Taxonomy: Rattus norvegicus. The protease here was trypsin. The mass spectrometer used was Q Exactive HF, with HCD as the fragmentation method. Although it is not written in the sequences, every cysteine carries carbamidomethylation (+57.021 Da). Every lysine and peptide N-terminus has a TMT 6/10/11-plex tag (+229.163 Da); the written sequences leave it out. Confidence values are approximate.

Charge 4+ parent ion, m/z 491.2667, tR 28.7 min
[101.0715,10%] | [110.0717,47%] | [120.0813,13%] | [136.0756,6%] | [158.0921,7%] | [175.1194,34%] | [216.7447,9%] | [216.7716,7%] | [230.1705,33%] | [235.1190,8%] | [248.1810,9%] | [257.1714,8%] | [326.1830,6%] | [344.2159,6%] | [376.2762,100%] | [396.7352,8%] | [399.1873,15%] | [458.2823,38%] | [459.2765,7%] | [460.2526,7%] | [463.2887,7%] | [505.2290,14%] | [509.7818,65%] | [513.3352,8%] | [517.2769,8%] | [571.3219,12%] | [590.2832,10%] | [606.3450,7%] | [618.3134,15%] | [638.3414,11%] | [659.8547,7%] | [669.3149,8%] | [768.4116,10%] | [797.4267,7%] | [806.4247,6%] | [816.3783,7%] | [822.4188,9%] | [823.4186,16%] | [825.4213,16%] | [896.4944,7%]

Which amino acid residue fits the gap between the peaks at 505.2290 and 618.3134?
Here the gap is 113.0844, a match for leucine or isoleucine (L/I) with its residue mass of 113.0841.

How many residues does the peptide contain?
Length: 15 residues.

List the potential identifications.
- DCLITPHVSHLSTPR (99%)

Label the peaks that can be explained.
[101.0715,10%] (unassigned) | [110.0717,47%] (imm H) | [120.0813,13%] (unassigned) | [136.0756,6%] (unassigned) | [158.0921,7%] (y1-17) | [175.1194,34%] (y1) | [216.7447,9%] (unassigned) | [216.7716,7%] (unassigned) | [230.1705,33%] (cleaved tag) | [235.1190,8%] (unassigned) | [248.1810,9%] (unassigned) | [257.1714,8%] (unassigned) | [326.1830,6%] (unassigned) | [344.2159,6%] (unassigned) | [376.2762,100%] (unassigned) | [396.7352,8%] (unassigned) | [399.1873,15%] (unassigned) | [458.2823,38%] (unassigned) | [459.2765,7%] (unassigned) | [460.2526,7%] (y4) | [463.2887,7%] (unassigned) | [505.2290,14%] (b2) | [509.7818,65%] (unassigned) | [513.3352,8%] (unassigned) | [517.2769,8%] (y9^2) | [571.3219,12%] (unassigned) | [590.2832,10%] (unassigned) | [606.3450,7%] (unassigned) | [618.3134,15%] (b3) | [638.3414,11%] (unassigned) | [659.8547,7%] (unassigned) | [669.3149,8%] (unassigned) | [768.4116,10%] (unassigned) | [797.4267,7%] (y7) | [806.4247,6%] (unassigned) | [816.3783,7%] (unassigned) | [822.4188,9%] (unassigned) | [823.4186,16%] (unassigned) | [825.4213,16%] (unassigned) | [896.4944,7%] (y8)

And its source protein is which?
E3 SUMO-protein ligase RanBP2 (Ranbp2, A0A8I5YC36), residues 2321 to 2335.

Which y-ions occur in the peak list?
y1, y4, y7, y8 and y9.

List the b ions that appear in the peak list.
b2 and b3.

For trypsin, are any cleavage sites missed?
It has none.